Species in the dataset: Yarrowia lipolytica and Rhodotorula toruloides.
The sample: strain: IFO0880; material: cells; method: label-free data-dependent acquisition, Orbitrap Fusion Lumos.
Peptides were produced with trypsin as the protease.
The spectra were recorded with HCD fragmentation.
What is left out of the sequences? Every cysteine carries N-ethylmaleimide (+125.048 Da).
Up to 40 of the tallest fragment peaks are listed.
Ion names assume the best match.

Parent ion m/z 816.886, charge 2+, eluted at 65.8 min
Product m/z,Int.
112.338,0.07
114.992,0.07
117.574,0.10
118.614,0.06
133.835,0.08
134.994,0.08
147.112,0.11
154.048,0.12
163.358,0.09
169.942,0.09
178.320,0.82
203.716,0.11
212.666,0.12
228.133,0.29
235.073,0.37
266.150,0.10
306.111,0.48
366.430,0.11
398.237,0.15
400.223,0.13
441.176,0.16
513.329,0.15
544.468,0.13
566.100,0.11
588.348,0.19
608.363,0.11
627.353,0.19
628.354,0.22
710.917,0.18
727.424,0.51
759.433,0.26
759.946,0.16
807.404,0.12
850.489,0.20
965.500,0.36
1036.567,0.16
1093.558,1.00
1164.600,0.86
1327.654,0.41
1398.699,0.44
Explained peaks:
mz,ion
235.07,b2
306.11,b3
965.50,y8
1093.56,y10
1164.60,y11
1327.65,y12
1398.70,y13
Plausible peptides: {"SM(+15.99)AYAGADFTNSLLR": "90%"}
Elemental formula: C70H109N19O24S
Calculated mass: 1631.7614 Da
Share of listed intensity explained: 41%
Bonds covered: 5 of 14
Precursor neutral mass: 1631.757 Da